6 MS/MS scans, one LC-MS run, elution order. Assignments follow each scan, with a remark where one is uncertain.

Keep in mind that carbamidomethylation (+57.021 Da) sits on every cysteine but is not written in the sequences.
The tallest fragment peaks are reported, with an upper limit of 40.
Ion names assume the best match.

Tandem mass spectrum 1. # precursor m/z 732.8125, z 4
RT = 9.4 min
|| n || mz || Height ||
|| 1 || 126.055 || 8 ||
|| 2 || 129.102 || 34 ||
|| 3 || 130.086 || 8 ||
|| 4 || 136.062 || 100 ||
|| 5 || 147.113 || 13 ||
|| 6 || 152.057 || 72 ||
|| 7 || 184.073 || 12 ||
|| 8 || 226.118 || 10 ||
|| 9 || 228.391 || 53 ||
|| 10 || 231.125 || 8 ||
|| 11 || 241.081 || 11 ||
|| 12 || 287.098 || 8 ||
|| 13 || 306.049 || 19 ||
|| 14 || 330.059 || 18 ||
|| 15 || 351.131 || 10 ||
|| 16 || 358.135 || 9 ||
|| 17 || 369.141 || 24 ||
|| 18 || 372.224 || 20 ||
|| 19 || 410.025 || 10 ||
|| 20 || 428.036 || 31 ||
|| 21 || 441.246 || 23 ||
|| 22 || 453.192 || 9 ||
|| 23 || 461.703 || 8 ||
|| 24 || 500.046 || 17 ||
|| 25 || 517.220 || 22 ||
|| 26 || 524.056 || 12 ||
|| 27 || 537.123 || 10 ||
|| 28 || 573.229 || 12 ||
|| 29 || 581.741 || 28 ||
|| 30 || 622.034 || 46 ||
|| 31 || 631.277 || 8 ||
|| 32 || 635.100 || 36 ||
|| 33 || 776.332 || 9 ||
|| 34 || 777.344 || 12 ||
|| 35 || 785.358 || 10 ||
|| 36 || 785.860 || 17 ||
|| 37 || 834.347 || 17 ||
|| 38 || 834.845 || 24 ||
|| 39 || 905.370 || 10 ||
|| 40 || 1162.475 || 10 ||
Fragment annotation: 147.113 [y1], 372.224 [y3], 834.347 [y15²⁺], 776.332 [b6], 905.370 [b7], 453.192 [b7²⁺], 517.220 [b8²⁺], 1162.475 [b9], 581.741 [b9²⁺], 631.277 [b10²⁺], 129.102 [y1-H2O], 130.086 [y1-NH3], 441.246 [y4-H3PO4], 785.358 [y15-H3PO4²⁺], 573.229 [b9-NH3²⁺], 287.098 [int. N(deam)GN], 358.135 [int. N(deam)GNA], 785.860 [y15-H3PO4²⁺ 13C], 834.845 [y15²⁺ 13C]
Ranking: {"KHHDEEEQEVN(deam)GNAEEEANAKS(ph)PQK": 0.60, "KHHDEEEQEVNGN(deam)AEEEANAKS(ph)PQK": 0.15, "KHHDEEEQEVNGNAEEEAN(deam)AKS(ph)PQK": 0.15}

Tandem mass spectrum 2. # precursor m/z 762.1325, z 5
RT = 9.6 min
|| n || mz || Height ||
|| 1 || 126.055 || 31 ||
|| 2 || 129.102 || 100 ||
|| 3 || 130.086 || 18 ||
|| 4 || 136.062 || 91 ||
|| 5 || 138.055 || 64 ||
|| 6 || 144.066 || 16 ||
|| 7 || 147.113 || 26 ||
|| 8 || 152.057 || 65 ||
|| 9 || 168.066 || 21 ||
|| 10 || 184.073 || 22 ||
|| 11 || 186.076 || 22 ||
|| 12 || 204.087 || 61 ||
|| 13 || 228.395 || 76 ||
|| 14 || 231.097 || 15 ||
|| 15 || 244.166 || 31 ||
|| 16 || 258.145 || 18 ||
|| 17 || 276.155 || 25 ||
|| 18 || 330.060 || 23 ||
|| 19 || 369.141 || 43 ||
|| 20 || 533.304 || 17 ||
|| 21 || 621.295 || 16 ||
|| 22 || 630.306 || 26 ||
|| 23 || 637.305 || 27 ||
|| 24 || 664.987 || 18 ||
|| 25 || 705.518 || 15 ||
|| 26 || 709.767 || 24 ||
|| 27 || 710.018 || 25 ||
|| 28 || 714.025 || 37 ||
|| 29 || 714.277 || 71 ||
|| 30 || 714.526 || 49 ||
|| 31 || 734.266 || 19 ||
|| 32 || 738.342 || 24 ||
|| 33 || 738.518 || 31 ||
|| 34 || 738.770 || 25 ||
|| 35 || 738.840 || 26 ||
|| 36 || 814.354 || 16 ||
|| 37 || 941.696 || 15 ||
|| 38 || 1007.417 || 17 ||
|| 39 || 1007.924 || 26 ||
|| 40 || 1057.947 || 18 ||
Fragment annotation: 147.113 [y1], 276.155 [y2], 630.306 [b6], 129.102 [y1-H2O], 130.086 [y1-NH3], 258.145 [y2-H2O], 738.342 [b15-NH3²⁺], 738.840 [b15-NH3²⁺ 13C]
Ranking: {"GNAHHIQAGTTSTESAETGDNTNN(deam)GTDSSQSTNKDEK selected as M+1": 0.25, "GNAHHIQAGTTSTESAETGDNTNNGTDSSQSTNKDEK selected as M+2": 0.10, "GNAHHIQAGTTSTESAETGDN(deam)TNNGTDSSQSTNKDEK selected as M+1": 0.05, "GNAHHIQAGTTSTESAETGDNTN(deam)NGTDSSQSTNKDEK selected as M+1": 0.05}

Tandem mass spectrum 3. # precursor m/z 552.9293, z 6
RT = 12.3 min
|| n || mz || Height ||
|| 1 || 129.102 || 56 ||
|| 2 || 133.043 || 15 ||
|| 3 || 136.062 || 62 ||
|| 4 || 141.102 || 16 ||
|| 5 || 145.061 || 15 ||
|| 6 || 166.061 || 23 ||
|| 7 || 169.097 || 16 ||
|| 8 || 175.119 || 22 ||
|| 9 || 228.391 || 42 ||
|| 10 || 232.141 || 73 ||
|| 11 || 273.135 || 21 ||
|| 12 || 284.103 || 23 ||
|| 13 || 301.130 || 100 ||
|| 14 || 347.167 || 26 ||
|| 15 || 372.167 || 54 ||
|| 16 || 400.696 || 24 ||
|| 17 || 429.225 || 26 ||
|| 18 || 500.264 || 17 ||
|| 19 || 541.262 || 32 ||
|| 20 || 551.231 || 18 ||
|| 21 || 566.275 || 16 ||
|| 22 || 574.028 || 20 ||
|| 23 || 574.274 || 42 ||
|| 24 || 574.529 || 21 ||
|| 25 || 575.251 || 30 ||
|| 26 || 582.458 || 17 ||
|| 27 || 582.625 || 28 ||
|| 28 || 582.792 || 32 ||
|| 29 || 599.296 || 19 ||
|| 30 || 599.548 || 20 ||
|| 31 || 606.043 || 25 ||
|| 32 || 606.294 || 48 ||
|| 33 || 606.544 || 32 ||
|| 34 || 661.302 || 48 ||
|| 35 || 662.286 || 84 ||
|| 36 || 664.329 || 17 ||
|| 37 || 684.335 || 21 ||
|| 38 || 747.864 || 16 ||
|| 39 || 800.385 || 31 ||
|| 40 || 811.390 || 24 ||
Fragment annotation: 175.119 [y1], 232.141 [y2], 347.167 [y3], 575.251 [y6], 662.286 [y7], 301.130 [b2], 372.167 [b3], 566.275 [b5], 800.385 [b7], 400.696 [b7²⁺], 273.135 [a2], 429.225 [int. PPPH], 500.264 [int. PPPAH]
Ranking: {"YHAPPPHPPPAHTPHQHHQQQMVSGGNN(deam)GR": 0.85}

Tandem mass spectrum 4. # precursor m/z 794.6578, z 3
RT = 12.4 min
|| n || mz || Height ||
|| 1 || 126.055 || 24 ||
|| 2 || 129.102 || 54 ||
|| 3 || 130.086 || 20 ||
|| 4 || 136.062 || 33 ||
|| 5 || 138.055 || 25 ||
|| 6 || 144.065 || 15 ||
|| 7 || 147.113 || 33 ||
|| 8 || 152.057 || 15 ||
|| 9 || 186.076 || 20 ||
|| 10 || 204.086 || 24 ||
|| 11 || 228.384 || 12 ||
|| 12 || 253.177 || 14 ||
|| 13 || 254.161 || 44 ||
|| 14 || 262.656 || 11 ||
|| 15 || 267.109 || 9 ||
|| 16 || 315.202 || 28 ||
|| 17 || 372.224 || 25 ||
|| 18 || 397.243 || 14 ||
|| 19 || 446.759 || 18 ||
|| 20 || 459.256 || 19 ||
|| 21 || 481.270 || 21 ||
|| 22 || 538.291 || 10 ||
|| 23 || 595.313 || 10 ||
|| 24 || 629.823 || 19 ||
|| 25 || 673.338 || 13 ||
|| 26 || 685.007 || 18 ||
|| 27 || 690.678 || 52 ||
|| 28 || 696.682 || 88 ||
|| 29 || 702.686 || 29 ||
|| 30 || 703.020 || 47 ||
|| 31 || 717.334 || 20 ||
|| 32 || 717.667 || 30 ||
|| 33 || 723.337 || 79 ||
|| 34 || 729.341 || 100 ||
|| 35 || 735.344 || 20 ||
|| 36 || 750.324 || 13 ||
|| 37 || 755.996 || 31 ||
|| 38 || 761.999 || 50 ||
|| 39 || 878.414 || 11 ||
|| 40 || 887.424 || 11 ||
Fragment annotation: 147.113 [y1], 315.202 [y3], 372.224 [y4], 459.256 [y5], 254.161 [b2], 262.656 [b4²⁺], 446.759 [b8²⁺], 129.102 [y1-H2O], 130.086 [y1-NH3], 481.270 [b9-H3PO4²⁺], 538.291 [b10-H3PO4²⁺], 595.313 [b11-H3PO4²⁺], 761.999 [precursor-H3PO4³⁺]
Ranking: {"RPNRPSIAS(ph)NNSS(ph)S(ph)SQSGPAK": 0.15, "RPNRPSIAS(ph)NNS(ph)S(ph)SSQSGPAK": 0.15, "RPNRPSIAS(ph)NNSS(ph)SS(ph)QSGPAK": 0.15, "RPNRPSIAS(ph)NNS(ph)SS(ph)SQSGPAK": 0.15}

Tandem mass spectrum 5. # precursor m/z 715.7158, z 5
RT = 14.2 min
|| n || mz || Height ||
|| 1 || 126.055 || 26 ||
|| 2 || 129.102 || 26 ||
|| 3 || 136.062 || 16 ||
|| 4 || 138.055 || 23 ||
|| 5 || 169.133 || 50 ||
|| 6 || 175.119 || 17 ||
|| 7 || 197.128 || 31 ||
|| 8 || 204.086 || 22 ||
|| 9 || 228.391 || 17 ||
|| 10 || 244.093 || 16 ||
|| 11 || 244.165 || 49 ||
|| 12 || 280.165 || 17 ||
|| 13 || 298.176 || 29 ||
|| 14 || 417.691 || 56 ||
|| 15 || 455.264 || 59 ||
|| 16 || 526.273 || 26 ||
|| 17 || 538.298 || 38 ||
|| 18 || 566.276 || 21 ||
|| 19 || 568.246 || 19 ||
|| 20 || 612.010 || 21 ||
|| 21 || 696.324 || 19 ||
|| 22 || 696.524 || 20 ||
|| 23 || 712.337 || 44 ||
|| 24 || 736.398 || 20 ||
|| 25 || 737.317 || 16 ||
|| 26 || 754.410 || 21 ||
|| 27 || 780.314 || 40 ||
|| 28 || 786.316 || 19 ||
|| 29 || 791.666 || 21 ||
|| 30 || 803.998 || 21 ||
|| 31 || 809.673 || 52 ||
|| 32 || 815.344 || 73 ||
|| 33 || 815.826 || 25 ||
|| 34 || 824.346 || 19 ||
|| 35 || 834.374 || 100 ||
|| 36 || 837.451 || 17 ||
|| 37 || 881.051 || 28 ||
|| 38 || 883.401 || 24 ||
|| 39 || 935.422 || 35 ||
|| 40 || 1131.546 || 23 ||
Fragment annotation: 244.165 [y2], 455.264 [y4], 737.317 [y6], 834.374 [y7], 417.691 [y7²⁺], 935.422 [y8], 1131.546 [y10], 566.276 [y10²⁺], 526.273 [b6], 712.337 [b8], 883.401 [b10], 568.246 [b12²⁺], 780.314 [b16²⁺], 815.826 [b17²⁺], 791.666 [b23³⁺], 815.344 [b24³⁺], 129.102 [y1-H2O], 538.298 [y5-H3PO4], 736.398 [y7-H3PO4], 837.451 [y8-H3PO4], 169.133 [int. PV-CO], 197.128 [int. PV], 244.093 [int. EN], 280.165 [int. PVT-H2O], 298.176 [int. PVT]
Ranking: {"RSGPGAAN(deam)GNHDGHDDAKNQENEAPVTPTT(ph)PNPK": 0.90}

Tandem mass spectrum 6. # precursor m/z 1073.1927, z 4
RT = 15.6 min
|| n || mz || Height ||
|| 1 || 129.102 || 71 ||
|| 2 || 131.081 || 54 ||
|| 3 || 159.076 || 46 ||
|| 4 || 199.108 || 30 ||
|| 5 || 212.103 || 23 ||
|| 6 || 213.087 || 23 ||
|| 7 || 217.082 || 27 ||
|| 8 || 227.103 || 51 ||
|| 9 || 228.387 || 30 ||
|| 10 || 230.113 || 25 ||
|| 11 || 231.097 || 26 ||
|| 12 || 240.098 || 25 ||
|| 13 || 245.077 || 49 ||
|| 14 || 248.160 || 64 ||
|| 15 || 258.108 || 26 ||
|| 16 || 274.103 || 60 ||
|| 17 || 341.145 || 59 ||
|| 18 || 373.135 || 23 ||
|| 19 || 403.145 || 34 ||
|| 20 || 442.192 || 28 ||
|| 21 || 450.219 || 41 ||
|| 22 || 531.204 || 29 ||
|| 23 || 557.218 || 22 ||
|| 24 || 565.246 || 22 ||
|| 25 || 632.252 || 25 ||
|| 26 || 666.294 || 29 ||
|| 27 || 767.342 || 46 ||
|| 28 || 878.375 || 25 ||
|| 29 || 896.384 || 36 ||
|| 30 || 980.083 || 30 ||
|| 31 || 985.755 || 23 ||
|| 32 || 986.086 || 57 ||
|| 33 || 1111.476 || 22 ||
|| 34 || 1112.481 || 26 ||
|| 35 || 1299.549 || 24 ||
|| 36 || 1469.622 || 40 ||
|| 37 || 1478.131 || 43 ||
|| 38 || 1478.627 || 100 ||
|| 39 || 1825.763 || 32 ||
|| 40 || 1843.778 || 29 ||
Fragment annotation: 248.160 [y2], 450.219 [y4], 565.246 [y5], 666.294 [y6], 767.342 [y7], 896.384 [y8], 1111.476 [y10], 1299.549 [y12], 1478.131 [y27²⁺], 985.755 [y27³⁺], 159.076 [b2], 274.103 [b3], 403.145 [b4], 531.204 [b5], 632.252 [b6], 129.102 [y1-H2O], 878.375 [y8-H2O], 131.081 [a2], 199.108 [int. EP-CO], 212.103 [int. QT-H2O], 213.087 [int. TQ(-nh3)], 217.082 [int. TD], 227.103 [int. EP], 230.113 [int. QT], 231.097 [int. TE], 240.098 [int. EQ-H2O], 245.077 [int. DE], 258.108 [int. EQ], 341.145 [int. PEN], 373.135 [int. DEQ], 442.192 [int. PENT], 986.086 [y27³⁺ 13C], 1112.481 [y10 13C], 1478.627 [y27²⁺ 13C]
Ranking: {"SADEQTDTEQTEPENTQ(-nh3)TEDSKPETTDTSSQETTDSDTK": 0.20, "SADEQTDTEQTEPEN(-nh3)TQTEDSKPETTDTSSQETTDSDTK": 0.10}

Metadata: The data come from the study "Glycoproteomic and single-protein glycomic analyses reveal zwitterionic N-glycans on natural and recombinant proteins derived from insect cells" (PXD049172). The study's record names Spodoptera frugiperda and Trichoplusia ni. Qualitative glycoproteomic survey of the native N-glycoproteome of insect cell lines used for recombinant protein production, looking for non-human glycan features such as phosphorylcholine and glucuronic acid. Whole-cell tryptic digests were enriched for glycopeptides by ion-pairing HILIC, and individual fractions were analysed by LC-MS/MS. These runs are fractions of a single pooled Sf9 sample. Recorded for this sample: strain: Sf9; material: whole cell lysate; medium: IPL-41 medium without additives; time: 4 days; extract: tryptic glycopeptides, IP-HILIC enriched; fraction: IP-HILIC fraction 35. The proteins underwent trypsin digestion. What were the spectra measured on? Orbitrap Exploris 480.